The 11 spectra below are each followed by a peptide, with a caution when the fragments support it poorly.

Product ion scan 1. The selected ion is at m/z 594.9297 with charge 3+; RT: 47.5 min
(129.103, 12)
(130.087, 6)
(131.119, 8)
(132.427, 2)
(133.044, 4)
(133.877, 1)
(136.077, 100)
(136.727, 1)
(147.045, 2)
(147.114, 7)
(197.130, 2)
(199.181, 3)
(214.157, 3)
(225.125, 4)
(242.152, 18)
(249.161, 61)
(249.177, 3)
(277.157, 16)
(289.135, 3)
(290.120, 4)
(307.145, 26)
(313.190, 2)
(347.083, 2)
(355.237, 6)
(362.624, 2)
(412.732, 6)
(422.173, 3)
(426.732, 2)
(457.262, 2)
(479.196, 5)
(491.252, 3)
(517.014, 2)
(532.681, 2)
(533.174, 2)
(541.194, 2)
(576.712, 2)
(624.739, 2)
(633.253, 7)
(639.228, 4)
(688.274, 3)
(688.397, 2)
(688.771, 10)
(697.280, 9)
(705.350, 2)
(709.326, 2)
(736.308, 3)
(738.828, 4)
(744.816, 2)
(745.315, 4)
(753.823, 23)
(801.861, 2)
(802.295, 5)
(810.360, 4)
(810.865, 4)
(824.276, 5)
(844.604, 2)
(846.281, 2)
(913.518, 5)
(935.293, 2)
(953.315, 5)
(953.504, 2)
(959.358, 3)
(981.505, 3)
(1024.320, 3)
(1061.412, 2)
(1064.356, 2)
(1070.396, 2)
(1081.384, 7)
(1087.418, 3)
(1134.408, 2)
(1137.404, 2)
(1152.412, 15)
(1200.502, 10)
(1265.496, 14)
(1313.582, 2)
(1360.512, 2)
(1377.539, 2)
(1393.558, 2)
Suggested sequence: YILQLAQEYC(cam)GDC(cam)K, carrying a sodium ion in place of a proton (+21.982 Da) at an undetermined site (90%)
Measured neutral mass: 1781.767 Da
Explained peaks:
imm. Y: 136.077
a2: 249.161
y2: 307.145
y12(2+): 753.823
LQ internal: 242.152
b2: 277.157
y9: 1152.412
y10: 1265.496
y1-H2O: 129.103
y11-NH3(2+): 688.771
y11(2+): 697.280
y1: 147.114
y8: 1081.384
y10(2+): 633.253
ILQ internal: 355.237
y1-NH3: 130.087
y7: 953.315
y4: 479.196
y6: 802.295
imm. C(cam): 133.044
y13(2+) isotope: 810.865
y5: 639.228
y2-NH3: 290.120
y13(2+): 810.360
y12-NH3(2+): 745.315
y11-H2O(2+): 688.274
y2-H2O: 289.135
LQ-CO internal: 214.157
y3: 422.173
b8: 981.505
y11: 1393.558
y12-H2O(2+): 744.816
y9(2+): 576.712
QLA internal: 313.190
y8-NH3: 1064.356
y13-NH3(2+): 801.861
y8(2+): 541.194
y9-H2O: 1134.408
y10-NH3(2+): 624.739
y8-NH3(2+): 532.681

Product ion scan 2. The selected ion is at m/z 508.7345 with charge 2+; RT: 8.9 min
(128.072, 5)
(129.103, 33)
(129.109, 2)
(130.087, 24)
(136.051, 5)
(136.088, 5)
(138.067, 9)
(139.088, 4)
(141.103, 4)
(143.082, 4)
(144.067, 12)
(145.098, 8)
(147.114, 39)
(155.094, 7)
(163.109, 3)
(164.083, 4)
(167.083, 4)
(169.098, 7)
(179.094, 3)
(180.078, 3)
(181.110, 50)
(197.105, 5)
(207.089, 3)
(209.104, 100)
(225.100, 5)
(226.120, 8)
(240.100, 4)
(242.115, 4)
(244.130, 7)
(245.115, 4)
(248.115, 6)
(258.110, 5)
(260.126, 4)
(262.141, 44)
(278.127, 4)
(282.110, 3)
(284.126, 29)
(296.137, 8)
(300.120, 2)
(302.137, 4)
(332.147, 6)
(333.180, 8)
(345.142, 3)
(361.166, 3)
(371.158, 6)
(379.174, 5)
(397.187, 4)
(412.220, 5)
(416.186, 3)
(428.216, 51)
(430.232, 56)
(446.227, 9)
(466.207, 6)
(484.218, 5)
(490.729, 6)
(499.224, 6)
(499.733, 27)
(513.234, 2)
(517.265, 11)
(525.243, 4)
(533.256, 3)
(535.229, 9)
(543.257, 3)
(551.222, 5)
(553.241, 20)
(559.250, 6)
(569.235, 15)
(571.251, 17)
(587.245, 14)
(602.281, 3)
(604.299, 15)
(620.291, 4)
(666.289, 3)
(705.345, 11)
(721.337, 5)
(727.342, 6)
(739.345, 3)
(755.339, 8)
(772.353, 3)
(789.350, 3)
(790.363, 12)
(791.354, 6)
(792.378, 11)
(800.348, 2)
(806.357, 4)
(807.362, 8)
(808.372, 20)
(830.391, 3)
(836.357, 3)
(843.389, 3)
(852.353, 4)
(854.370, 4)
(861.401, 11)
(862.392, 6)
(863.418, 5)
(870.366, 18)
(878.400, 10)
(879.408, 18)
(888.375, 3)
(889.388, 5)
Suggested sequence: HASTSSP(ox)ADK (70%)
Measured neutral mass: 1015.454 Da
Explained peaks:
b2: 209.104
y4-H2O: 428.216
a2: 181.110
y2: 262.141
y1: 147.114
y1-H2O: 129.103
p-H2O(2+): 499.733
y1-NH3: 130.087
y8: 808.372
b6-H2O: 553.241
y9: 879.408
b9: 870.366
b6: 571.251
y8-H2O: 790.363
y9-H2O: 861.401
y4: 446.227
b3: 296.137
b8: 755.339
y3: 333.180
y2-H2O: 244.130
y9-NH3: 862.392
b5-H2O: 466.207
a8: 727.342
y8-NH3: 791.354
b5: 484.218
b4-H2O: 379.174
y7: 721.337
y6: 620.291
y2-NH3: 245.115
y6-NH3(2+): 302.137
AST-H2O internal: 242.115
AST internal: 260.126
b4: 397.187
b3-H2O: 278.127
b9-H2O: 852.353
a6: 543.257
b7-H2O: 666.289
y6-H2O: 602.281
y5: 533.256
P(ox)AD internal: 300.120

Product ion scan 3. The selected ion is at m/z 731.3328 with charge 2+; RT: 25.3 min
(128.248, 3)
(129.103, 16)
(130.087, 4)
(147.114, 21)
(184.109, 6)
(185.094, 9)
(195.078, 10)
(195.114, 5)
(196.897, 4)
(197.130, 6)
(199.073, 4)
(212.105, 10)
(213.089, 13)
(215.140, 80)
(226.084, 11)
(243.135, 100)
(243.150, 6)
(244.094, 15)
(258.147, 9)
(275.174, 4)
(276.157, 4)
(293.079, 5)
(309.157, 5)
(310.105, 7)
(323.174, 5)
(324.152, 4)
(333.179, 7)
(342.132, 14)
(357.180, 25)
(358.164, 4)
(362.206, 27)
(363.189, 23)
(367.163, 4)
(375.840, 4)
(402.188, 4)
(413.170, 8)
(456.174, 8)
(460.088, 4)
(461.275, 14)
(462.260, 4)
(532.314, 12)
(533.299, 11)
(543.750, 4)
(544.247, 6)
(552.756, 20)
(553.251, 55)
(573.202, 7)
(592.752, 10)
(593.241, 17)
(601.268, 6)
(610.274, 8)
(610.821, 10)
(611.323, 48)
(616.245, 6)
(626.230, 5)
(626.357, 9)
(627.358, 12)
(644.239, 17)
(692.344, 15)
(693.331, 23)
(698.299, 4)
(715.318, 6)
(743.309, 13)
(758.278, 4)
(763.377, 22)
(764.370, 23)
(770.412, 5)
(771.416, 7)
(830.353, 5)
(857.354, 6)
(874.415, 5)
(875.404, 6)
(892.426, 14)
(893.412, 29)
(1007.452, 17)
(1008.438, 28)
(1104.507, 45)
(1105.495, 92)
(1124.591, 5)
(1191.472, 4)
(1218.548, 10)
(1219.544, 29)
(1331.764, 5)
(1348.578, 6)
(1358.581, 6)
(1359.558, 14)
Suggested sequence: LENPDEAC(cam)AVSQ(deam)K (75%); else LEN(deam)PDEAC(cam)AVSQK (15%)
Measured neutral mass: 1460.651 Da
Explained peaks, taking the likeliest candidate:
b2: 243.135
y10: 1105.495
a2: 215.140
y10(2+): 553.251
y8: 893.412
y11: 1219.544
y9: 1008.438
b3: 357.180
y7: 764.370
y3: 363.189
y6: 693.331
y1: 147.114
PDEAC(cam)A internal: 644.239
y1-H2O: 129.103
EN internal: 244.094
PDE internal: 342.132
PD internal: 213.089
y5: 533.299
EN-H2O internal: 226.084
NP internal: 212.105
y2-H2O: 258.147
PD-CO internal: 185.094
y11(2+): 610.274
ENPD internal: 456.174
PDEA internal: 413.170
PDEAC(cam) internal: 573.202
y11-H2O(2+): 601.268
y10-H2O(2+): 544.247
y8-H2O: 875.404
NP-CO internal: 184.109
y12: 1348.578
y4: 462.260
y2: 276.157
y1-NH3: 130.087
b6: 698.299

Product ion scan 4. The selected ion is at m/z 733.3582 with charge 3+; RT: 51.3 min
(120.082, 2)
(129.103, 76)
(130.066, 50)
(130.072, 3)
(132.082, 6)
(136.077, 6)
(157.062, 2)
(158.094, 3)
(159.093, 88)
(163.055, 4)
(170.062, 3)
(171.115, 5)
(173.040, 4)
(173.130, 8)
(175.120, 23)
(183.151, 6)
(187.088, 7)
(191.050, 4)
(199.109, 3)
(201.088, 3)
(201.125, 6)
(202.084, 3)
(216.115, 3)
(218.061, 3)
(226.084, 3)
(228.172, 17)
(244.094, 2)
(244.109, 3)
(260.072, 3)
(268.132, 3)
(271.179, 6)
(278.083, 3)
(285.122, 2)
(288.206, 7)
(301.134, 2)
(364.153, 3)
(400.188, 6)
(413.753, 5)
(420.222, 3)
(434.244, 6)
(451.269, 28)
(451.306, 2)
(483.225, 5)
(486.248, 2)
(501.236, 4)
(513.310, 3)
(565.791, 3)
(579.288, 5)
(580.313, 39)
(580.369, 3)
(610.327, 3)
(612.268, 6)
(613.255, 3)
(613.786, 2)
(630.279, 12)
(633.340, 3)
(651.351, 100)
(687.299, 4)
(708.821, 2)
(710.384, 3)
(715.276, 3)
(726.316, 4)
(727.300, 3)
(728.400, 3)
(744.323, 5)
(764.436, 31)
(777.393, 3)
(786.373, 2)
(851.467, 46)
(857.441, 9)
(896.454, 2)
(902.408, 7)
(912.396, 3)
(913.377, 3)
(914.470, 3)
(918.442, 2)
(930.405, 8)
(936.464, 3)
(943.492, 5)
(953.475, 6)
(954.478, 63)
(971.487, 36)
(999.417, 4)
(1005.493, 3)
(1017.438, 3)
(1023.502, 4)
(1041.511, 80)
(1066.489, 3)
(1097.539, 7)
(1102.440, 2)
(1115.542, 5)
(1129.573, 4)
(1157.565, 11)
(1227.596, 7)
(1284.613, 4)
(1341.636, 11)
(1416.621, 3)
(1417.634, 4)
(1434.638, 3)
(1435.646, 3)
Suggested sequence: KVPTSNTEGGWSCSLAEYIR (99%)
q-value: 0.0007 | Measured neutral mass: 2197.053 Da | Order not fixed by the main ion series: K1-V2, P3-S5
Explained peaks:
y5: 651.351
imm. W: 159.093
y9: 1041.511
y8: 954.478
y7: 851.467
y4: 580.313
b10: 971.487
y6: 764.436
y3: 451.269
y1: 175.120
b2: 228.172
PTSNTE internal: 630.279
b11: 1157.565
y12: 1341.636
b8: 857.441
SL-CO internal: 173.130
y2: 288.206
y10: 1227.596
y2-NH3: 271.179
imm. Y: 136.077
PTSN internal: 400.188
SL internal: 201.125
y3-NH3: 434.244
b10-H2O: 953.475
a10: 943.492
PT-CO internal: 171.115
b11(2+): 579.288
SC-H2O internal: 173.040
y11: 1284.613
b14-H2O isotope: 1417.634
PTSNT internal: 501.236
y9-H2O: 1023.502
SC internal: 191.050
a11: 1129.573
SC-CO internal: 163.055
GW-CO internal: 216.115
SCS internal: 278.083
b14-H2O: 1416.621
EGG-H2O internal: 226.084
b14 isotope: 1435.646
AE internal: 201.088
b8-H2O(2+): 420.222
PT internal: 199.109
y1-NH3: 158.094
b14: 1434.638
b5: 513.310
SCS-H2O internal: 260.072
AEY internal: 364.153
SN internal: 202.084
b7: 728.400
b6-NH3: 610.327
b9: 914.470
b7-H2O: 710.384
y8-H2O: 936.464
y5-H2O: 633.340
GW internal: 244.109
EGG internal: 244.094
b9-H2O: 896.454
GGW internal: 301.134
b10(2+): 486.248
b14-H2O(2+): 708.821
y14(2+): 786.373

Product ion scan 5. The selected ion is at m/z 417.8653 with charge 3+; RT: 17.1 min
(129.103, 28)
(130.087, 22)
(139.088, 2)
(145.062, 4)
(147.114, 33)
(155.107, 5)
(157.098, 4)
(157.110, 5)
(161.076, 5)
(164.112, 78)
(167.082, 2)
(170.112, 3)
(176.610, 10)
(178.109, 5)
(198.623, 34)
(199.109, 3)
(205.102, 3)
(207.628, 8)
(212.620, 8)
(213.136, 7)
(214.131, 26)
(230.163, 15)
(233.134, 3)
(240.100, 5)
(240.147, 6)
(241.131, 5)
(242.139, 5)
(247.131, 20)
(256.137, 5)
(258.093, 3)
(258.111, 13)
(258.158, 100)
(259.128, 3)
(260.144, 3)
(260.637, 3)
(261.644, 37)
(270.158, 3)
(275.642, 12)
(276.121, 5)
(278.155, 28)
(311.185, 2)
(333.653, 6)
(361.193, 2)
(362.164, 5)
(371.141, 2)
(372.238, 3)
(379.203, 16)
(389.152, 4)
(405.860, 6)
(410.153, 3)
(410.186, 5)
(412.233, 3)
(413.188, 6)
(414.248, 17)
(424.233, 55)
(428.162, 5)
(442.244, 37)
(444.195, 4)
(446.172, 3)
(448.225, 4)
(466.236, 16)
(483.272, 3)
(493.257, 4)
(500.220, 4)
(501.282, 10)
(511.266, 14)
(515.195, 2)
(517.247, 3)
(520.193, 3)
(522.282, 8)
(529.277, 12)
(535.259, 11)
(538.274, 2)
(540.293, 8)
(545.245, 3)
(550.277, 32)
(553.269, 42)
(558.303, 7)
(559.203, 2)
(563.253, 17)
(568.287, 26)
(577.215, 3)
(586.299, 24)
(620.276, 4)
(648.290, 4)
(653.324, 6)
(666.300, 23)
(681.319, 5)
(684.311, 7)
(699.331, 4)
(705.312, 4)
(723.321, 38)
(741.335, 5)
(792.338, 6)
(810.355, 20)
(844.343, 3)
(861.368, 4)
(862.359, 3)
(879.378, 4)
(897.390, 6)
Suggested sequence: RTPSS(-h2o)GMSSTMK (50%); else RTPSSGMS(-h2o)STMK (15%)
Measured neutral mass: 1250.574 Da
Explained peaks, taking the likeliest candidate:
b2: 258.158
b4-H2O: 424.233
y5: 553.269
y7-H2O: 723.321
b4: 442.244
y1: 147.114
b6-H2O: 550.277
y1-H2O: 129.103
y2: 278.155
b6: 568.287
y6-H2O: 666.300
y1-NH3: 130.087
b5-H2O(2+): 247.131
y8: 810.355
a4: 414.248
y4: 466.236
y3: 379.203
a2: 230.163
b5: 511.266
SST-H2O internal: 258.111
b6-H2O(2+): 275.642
y5-H2O: 535.259
b4-H2O(2+): 212.620
a6: 540.293
y6: 684.311
y9: 897.390
b2-H2O: 240.147
y6-H2O(2+): 333.653
y8-H2O: 792.338
y7: 741.335
b7-H2O: 681.319
b2-NH3: 241.131
b3(2+): 178.109
SST internal: 276.121
y7-H2O(2+): 362.164
b5(2+): 256.137
b5-H2O: 493.257
b7: 699.331
y9-H2O: 879.378
y4-H2O: 448.225
S(-h2o)GM internal: 258.093
a5: 483.272
TP internal: 199.109
y2-H2O: 260.144
y3-H2O: 361.193

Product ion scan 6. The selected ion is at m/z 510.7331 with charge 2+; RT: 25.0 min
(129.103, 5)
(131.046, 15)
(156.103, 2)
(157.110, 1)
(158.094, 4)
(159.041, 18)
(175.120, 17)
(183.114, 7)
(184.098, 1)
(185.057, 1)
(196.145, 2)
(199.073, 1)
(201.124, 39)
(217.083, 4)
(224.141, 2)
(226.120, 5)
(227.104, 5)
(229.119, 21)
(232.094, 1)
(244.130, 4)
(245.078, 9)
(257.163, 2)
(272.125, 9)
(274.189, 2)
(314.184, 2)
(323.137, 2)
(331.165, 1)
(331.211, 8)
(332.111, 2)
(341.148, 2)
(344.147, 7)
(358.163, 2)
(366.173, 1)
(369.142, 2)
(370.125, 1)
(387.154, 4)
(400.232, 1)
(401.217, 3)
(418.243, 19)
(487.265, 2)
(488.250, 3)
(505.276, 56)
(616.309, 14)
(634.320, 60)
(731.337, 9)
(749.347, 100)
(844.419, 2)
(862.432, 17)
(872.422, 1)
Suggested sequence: (carb)-DLDESSGVR (90%)
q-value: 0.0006 | Measured neutral mass: 1019.452 Da | Order not fixed by the main ion series: none
Explained peaks:
y7: 749.347
y6: 634.320
y5: 505.276
LD-CO internal: 201.124
LD internal: 229.119
y4: 418.243
b1: 159.041
y1: 175.120
y8: 862.432
a1: 131.046
y6-H2O: 616.309
b2: 272.125
DE internal: 245.078
y7-H2O: 731.337
y3: 331.211
ES internal: 217.083
b3: 387.154
y1-NH3: 158.094
a2: 244.130
y5-NH3: 488.250
y4-NH3: 401.217
y3-NH3: 314.184
y2-NH3: 257.163
LDE internal: 358.163
y5-H2O: 487.265
y2: 274.189
y8-H2O: 844.419
b3-H2O: 369.142
DES internal: 332.111
y4-H2O: 400.232
SSGV internal: 331.165
y1-H2O: 157.110
y7-H2O(2+): 366.173
ES-H2O internal: 199.073
SSG internal: 232.094

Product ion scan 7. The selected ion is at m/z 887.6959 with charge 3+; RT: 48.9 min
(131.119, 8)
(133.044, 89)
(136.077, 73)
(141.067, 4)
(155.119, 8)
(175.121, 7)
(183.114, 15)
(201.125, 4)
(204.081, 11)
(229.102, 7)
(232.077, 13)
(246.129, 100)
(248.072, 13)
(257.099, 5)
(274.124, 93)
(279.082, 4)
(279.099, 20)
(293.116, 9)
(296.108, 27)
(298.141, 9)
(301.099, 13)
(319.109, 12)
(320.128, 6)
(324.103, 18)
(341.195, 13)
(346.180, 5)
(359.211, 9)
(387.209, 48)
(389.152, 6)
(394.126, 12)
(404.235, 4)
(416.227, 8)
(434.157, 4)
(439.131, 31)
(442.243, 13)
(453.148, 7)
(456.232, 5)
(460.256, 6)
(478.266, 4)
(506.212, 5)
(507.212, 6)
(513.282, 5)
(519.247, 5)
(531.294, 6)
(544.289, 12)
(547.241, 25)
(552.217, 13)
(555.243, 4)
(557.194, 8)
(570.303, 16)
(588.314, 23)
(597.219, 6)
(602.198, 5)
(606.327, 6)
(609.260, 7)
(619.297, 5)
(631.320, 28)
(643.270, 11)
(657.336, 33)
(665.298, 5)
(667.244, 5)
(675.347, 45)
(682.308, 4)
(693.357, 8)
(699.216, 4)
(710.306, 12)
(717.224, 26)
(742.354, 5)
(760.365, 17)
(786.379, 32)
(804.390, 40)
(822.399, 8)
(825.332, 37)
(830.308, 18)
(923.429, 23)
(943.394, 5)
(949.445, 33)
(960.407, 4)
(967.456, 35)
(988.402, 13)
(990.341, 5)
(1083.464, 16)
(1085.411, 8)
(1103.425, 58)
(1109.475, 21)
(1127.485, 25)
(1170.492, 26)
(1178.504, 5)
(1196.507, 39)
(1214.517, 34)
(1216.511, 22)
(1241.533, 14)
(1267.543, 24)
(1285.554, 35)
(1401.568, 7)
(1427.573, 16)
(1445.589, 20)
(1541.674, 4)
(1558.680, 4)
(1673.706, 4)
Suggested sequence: none found
Measured neutral mass: 2660.066 Da

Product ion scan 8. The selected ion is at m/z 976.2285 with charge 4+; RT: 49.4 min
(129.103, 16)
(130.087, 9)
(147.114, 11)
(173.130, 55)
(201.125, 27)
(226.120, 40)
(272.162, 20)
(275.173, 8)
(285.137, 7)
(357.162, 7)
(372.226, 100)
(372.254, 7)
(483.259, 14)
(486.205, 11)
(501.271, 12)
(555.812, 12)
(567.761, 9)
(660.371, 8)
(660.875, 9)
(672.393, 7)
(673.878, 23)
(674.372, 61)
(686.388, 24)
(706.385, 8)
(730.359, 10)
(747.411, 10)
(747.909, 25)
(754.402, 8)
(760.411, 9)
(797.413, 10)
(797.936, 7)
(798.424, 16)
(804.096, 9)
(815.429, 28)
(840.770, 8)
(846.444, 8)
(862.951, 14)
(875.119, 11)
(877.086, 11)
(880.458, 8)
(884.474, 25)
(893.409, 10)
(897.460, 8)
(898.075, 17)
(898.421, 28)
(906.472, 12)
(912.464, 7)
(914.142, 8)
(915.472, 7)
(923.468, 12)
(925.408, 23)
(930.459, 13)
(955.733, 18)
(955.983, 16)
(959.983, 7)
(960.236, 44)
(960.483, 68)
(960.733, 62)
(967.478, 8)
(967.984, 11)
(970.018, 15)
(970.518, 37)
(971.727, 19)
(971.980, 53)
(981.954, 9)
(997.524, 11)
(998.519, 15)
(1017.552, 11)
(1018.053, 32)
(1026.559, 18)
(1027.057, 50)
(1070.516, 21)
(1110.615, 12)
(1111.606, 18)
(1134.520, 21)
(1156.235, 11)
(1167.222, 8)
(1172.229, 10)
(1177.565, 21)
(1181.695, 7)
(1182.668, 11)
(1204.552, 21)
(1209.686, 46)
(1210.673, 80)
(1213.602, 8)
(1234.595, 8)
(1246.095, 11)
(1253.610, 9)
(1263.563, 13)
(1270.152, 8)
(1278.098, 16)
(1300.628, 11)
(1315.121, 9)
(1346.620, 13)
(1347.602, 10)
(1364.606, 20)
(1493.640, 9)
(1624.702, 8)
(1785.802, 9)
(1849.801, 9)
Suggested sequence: SIAIMRPN(deam)NLVHFTESKLPQMETEGM(ox)DEGKEPQK (90%)
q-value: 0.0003 | Measured neutral mass: 3900.885 Da | Order not fixed by the main ion series: S1-I2, I4-R6, P7-N8, P19-Q20, G25-M26, G29-K30
Explained peaks:
y3: 372.226
b11: 1210.673
p-CH4SO(4+) isotope: 960.483
p-CH4SO(4+) 2nd isotope: 960.733
b12(2+): 674.372
a2: 173.130
p-NH3(4+): 971.980
b18(2+): 1027.057
p-CH4SO(4+): 960.236
PQ internal: 226.120
b17(2+): 970.518
b18-H2O(2+): 1018.053
y7: 815.429
b2: 201.125
b8: 884.474
b13(2+): 747.909
y6: 686.388
y16(2+): 925.408
b31(3+): 1177.565
y10: 1134.520
y10-CH4SO: 1070.516
y21(2+): 1204.552
y12: 1364.606
b3: 272.162
p-H2O(4+): 971.727
b10: 1111.606
y23(3+): 898.075
y1-H2O: 129.103
y22(2+): 1278.098
b14(2+): 798.424
b9: 998.519
y4-H2O: 483.259
b15(2+): 862.951
y8: 930.459
y11: 1263.563
y23(2+): 1346.620
b16(2+): 906.472
b24(3+): 923.468
y4: 501.271
a11: 1182.668
PQME internal: 486.205
y1: 147.114
y22-CH4SO(2+): 1246.095
y16-CH4SO(2+): 893.409
y7-H2O: 797.413
y12-NH3: 1347.602
y16-CH4SO: 1785.802
y13: 1493.640
y10(2+): 567.761
y16: 1849.801
y17(2+): 981.954
y1-NH3: 130.087
b16-H2O(2+): 897.460
y32(3+): 1234.595
b23(3+): 880.458
y2: 275.173
y14: 1624.702
HF internal: 285.137
PQM internal: 357.162
b6: 672.393
y8-H2O: 912.464

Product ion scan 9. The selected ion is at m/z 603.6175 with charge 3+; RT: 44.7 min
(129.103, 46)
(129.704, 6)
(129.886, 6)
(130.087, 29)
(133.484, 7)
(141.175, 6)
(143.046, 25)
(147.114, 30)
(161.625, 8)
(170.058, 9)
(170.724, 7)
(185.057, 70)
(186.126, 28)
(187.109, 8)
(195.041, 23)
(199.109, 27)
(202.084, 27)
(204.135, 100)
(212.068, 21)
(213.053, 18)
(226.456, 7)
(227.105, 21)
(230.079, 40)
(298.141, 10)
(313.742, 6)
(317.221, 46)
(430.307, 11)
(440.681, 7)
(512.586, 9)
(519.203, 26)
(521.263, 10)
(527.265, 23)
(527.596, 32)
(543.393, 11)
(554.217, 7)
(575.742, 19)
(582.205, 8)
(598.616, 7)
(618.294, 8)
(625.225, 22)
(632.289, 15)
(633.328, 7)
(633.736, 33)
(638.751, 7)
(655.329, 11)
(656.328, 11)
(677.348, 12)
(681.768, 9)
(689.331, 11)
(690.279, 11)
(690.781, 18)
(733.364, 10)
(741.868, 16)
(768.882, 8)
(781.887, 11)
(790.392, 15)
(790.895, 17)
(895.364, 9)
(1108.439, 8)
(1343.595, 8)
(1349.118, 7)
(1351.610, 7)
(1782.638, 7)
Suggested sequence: DNPEATQQMNDLIIGK + a sodium ion in place of a proton (+21.982 Da) (site open) (90%)
Measured neutral mass: 1807.831 Da
Explained peaks:
y2: 204.135
y1-H2O: 129.103
y3: 317.221
b2: 230.079
y1: 147.114
y1-NH3: 130.087
y2-H2O: 186.126
a2: 202.084
y9(2+): 527.265
b2-H2O: 212.068
b2-NH3: 213.053
y14(2+) isotope: 790.895
y13(2+): 741.868
y14(2+): 790.392
y12(2+): 677.348
y4: 430.307
y14-NH3(2+): 781.887
y5: 543.393
y13-NH3(2+): 733.364
PEA internal: 298.141
y2-NH3: 187.109
y11-NH3(2+): 633.328

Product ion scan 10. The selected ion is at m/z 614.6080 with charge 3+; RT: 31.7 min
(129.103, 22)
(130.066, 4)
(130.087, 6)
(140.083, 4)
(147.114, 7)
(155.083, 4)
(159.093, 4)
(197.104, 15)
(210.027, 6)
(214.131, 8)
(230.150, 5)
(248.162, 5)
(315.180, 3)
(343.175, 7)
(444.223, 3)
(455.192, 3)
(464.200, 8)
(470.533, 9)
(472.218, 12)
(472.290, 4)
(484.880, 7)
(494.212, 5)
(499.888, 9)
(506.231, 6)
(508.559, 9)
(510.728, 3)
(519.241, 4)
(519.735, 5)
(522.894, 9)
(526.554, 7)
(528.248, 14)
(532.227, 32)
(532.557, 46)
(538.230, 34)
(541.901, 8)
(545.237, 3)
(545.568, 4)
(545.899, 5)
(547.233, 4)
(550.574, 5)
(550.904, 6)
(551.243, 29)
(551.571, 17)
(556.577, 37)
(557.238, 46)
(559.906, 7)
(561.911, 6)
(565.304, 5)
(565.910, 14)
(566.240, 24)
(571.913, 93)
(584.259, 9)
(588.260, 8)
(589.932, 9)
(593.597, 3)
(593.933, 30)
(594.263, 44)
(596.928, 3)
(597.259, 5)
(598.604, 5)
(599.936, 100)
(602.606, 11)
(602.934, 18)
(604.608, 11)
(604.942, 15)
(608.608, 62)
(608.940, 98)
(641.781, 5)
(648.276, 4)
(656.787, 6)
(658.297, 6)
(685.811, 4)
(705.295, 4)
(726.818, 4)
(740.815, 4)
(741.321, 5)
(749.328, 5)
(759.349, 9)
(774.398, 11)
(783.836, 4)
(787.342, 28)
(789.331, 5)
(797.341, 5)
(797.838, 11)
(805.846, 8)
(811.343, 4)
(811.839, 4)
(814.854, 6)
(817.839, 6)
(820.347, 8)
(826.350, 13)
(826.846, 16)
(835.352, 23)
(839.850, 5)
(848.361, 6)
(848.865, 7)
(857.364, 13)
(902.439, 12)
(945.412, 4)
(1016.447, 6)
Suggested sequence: not identified
Measured neutral mass: 1840.802 Da

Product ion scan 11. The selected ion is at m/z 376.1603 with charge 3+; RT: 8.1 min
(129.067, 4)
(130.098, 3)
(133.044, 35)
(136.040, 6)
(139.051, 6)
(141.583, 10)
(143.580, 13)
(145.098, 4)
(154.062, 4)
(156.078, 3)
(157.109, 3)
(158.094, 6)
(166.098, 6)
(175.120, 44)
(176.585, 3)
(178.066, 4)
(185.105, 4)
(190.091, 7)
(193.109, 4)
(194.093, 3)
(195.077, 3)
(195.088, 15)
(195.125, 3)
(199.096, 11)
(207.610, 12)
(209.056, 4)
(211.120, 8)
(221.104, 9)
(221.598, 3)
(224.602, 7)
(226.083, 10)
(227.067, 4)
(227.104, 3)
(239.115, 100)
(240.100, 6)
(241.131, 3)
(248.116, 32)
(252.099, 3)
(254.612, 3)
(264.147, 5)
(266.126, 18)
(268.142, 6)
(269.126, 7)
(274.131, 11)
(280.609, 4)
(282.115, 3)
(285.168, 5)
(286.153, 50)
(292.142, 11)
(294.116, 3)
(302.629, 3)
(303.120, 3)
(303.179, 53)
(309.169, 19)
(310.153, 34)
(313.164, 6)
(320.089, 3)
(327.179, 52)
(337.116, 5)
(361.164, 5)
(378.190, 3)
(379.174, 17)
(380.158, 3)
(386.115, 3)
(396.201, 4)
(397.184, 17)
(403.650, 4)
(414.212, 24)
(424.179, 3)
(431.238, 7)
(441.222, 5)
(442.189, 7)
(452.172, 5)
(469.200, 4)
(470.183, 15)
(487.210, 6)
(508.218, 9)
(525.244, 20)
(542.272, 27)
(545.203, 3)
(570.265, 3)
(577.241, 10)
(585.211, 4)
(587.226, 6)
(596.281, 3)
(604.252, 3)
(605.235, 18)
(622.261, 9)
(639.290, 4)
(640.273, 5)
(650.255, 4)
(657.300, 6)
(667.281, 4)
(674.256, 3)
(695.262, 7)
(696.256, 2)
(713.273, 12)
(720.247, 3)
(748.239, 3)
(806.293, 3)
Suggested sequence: HTAC(cam)NEQ(-nh3)QR (50%); else HTAC(cam)NEQQ(-nh3)R (25%)
Measured neutral mass: 1125.459 Da
Explained peaks, taking the likeliest candidate:
b2: 239.115
y2: 303.179
y2-NH3: 286.153
y1: 175.120
imm. C(cam): 133.044
b3: 310.153
y3: 414.212
y4-H2O: 525.244
y3-NH3: 397.184
b4: 470.183
y2-NH3(2+): 143.580
y3(2+): 207.610
b6: 713.273
y3-NH3(2+): 199.096
b3-H2O: 292.142
b2-H2O: 221.104
a2: 211.120
b6-H2O: 695.262
a4: 442.189
y5: 657.300
y1-NH3: 158.094
Q(-nh3)Q internal: 240.100
y2-H2O: 285.168
b4-H2O: 452.172
y5-NH3: 640.273
y3-H2O: 396.201
y5-H2O: 639.290
b7-H2O(2+): 403.650
b7-H2O: 806.293
y1-H2O: 157.109

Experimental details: Digestion protease: trypsin. MS/MS on Orbitrap Exploris 480, fragmentation by HCD.